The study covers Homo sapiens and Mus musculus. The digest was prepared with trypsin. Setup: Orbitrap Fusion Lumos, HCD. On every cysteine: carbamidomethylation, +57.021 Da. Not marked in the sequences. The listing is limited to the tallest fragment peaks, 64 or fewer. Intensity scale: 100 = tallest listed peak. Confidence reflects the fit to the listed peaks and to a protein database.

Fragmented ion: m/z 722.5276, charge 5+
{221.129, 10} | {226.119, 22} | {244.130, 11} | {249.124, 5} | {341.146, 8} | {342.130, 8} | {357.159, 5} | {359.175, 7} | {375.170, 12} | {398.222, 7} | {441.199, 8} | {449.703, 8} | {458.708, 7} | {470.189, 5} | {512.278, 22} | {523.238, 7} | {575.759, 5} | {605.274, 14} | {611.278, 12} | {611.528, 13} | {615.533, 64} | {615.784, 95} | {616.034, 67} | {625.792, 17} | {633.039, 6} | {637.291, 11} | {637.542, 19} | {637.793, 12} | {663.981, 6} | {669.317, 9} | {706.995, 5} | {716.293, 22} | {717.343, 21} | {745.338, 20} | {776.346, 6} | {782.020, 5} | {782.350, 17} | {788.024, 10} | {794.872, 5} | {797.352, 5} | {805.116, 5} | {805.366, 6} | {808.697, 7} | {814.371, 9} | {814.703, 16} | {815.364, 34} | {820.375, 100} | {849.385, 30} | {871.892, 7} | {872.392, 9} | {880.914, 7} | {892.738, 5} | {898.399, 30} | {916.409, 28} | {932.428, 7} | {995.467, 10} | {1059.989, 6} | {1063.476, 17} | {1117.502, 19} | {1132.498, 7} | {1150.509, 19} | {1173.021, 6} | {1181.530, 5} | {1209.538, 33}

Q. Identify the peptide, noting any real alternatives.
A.
1. DKMPEDVTFSPQDETQTANHKPEEHPEENTK, confident, 99%

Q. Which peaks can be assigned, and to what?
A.
717.343  y6
359.175  y6++
1209.538  y10
605.274  y10++
669.317  y11++
794.872  y13++
880.914  y15++
995.467  y17++
663.981  y17+++
1059.989  y18++
706.995  y18+++
1117.502  y19++
745.338  y19+++
1181.530  y20++
788.024  y20+++
820.375  y21+++
849.385  y22+++
898.399  y23+++
244.130  b2
375.170  b3
716.293  b6
815.364  b7
916.409  b8
458.708  b8++
1063.476  b9
1150.509  b10
575.759  b10++
1173.021  y20-NH3++
226.119  b2-H2O
357.159  b3-H2O
797.352  b7-H2O
449.703  b8-H2O++
523.238  b9-H2O++
1132.498  b10-H2O
221.129  int TF-CO
249.124  int TF
341.146  int PQD
342.130  int PED
441.199  int PEDV
470.189  int PQDE